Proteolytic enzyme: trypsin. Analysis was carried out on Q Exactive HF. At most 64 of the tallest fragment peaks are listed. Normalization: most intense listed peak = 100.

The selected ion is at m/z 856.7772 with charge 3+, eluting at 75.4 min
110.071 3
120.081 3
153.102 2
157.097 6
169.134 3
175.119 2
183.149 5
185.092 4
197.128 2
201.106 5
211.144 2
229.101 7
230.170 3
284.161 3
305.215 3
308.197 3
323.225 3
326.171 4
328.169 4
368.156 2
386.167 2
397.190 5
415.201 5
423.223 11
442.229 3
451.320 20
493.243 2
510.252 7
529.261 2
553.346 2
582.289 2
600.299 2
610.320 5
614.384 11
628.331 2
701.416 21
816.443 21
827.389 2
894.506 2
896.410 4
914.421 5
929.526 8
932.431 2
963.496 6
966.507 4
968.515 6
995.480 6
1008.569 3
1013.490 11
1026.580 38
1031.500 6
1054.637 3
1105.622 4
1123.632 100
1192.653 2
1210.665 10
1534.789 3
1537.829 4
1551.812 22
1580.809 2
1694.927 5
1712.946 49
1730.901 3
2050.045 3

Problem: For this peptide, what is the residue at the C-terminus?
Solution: K, that is, lysine.

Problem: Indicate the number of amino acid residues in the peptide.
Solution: Residues: 23.

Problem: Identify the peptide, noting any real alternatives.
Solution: TSAGSPVSGTSVPMVSPPLDSYK[TMTpro] - 0.99

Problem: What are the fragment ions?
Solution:
y1: 451.320
y2: 614.384
y3: 701.416
y4: 816.443
y5: 929.526
y6: 1026.580
y7: 1123.632
y8: 1210.665
y11: 1537.829
b7: 600.299
b11: 932.431
b12: 1031.500
y6-H2O: 1008.569
y7-H2O: 1105.622
y8-H2O: 1192.653
b5-H2O: 386.167
b7-H2O: 582.289
b10-H2O: 827.389
b11-H2O: 914.421
b12-H2O: 1013.490
SP-CO internal: 157.097
PV-CO internal: 169.134
PL-CO internal: 183.149
SP internal: 185.092
PV internal: 197.128
PM-CO internal: 201.106
PL internal: 211.144
PM internal: 229.101
SPV internal: 284.161
PPL internal: 308.197
PLD internal: 326.171
VPM internal: 328.169
SVPM internal: 415.201
PPLD internal: 423.223
PVSGT internal: 442.229
PPLDS internal: 510.252
PVSGTS internal: 529.261
intact tag: 305.215

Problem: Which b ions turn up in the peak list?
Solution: b7, b11 and b12.

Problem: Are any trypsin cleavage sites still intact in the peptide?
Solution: Count: 0.

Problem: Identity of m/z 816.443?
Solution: What appears at m/z 816.443 is y4, namely the last 4 residues (DSYK), charge 1+.